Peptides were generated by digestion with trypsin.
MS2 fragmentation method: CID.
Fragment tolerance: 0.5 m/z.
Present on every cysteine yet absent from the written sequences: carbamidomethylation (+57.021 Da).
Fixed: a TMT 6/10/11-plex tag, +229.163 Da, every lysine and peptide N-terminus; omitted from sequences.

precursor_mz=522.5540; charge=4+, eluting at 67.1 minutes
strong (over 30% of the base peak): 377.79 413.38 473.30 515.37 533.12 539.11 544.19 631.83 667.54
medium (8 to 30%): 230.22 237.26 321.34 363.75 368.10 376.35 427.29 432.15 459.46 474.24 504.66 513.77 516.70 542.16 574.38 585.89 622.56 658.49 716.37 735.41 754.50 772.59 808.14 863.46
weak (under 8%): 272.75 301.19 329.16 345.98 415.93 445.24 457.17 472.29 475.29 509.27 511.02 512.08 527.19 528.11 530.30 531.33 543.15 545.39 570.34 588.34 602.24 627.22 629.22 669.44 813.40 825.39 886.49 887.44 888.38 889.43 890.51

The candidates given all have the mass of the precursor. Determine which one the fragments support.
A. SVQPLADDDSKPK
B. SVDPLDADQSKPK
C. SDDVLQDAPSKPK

Result: A, SVQPLADDDSKPK.

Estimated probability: 99%
Interpreted peaks:
376.35 → y1
473.30 → y2
237.26 → y2^2
459.46 → y4^2
574.38 → y6^2
631.83 → y7^2
667.54 → y8^2
772.59 → y10^2
515.37 → y10^3
544.19 → b3
754.50 → b5
825.39 → b6
413.38 → b6^2
585.89 → b9^2
808.14 → b11^2
658.49 → y8-H2O^2
474.24 → y2 iso1
545.39 → b3 iso1